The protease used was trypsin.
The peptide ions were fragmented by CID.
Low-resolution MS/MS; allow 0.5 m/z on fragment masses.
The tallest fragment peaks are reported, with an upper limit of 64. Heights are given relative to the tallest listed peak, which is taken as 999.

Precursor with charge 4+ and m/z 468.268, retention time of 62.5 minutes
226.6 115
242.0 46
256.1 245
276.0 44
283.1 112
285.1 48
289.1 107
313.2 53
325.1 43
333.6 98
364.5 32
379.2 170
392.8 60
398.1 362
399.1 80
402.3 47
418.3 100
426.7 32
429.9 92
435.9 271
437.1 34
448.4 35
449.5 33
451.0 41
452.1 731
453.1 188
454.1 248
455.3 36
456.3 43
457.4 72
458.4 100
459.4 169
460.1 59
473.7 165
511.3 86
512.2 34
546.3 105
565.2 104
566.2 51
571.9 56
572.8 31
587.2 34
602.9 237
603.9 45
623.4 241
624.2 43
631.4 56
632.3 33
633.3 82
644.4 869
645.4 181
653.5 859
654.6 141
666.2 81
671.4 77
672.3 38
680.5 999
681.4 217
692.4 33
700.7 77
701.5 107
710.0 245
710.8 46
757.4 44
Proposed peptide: RQLLNCLHIITLYNR
Estimated confidence: confident, 99%
Modifications: none | Intensity explained: 68% | Bonds covered: 9 of 14 | Observed mass: 1869.043 Da
Annotated peaks:
226.6 115 y3++
242.0 46 ?
256.1 245 b4++
276.0 44 ?
283.1 112 y4++
285.1 48 b2
289.1 107 y2
313.2 53 ?
325.1 43 ?
333.6 98 y5++
364.5 32 ?
379.2 170 ?
392.8 60 ?
398.1 362 b3
399.1 80 b3 iso1
402.3 47 ?
418.3 100 ?
426.7 32 ?
429.9 92 ?
435.9 271 ?
437.1 34 ?
448.4 35 ?
449.5 33 ?
451.0 41 ?
452.1 731 y3
453.1 188 y3 iso1
454.1 248 y11+++
455.3 36 ?
456.3 43 ?
457.4 72 ?
458.4 100 ?
459.4 169 ?
460.1 59 ?
473.7 165 b12+++
511.3 86 b4
512.2 34 b4 iso1
546.3 105 b9++
565.2 104 y4
566.2 51 y4 iso1
571.9 56 ?
572.8 31 ?
587.2 34 ?
602.9 237 b10++
603.9 45 ?
623.4 241 y10++
624.2 43 ?
631.4 56 ?
632.3 33 ?
633.3 82 ?
644.4 869 b11-H2O++
645.4 181 ?
653.5 859 b11++
654.6 141 ?
666.2 81 y5
671.4 77 ?
672.3 38 ?
680.5 999 y11++
681.4 217 ?
692.4 33 ?
700.7 77 ?
701.5 107 ?
710.0 245 b12++
710.8 46 ?
757.4 44 ?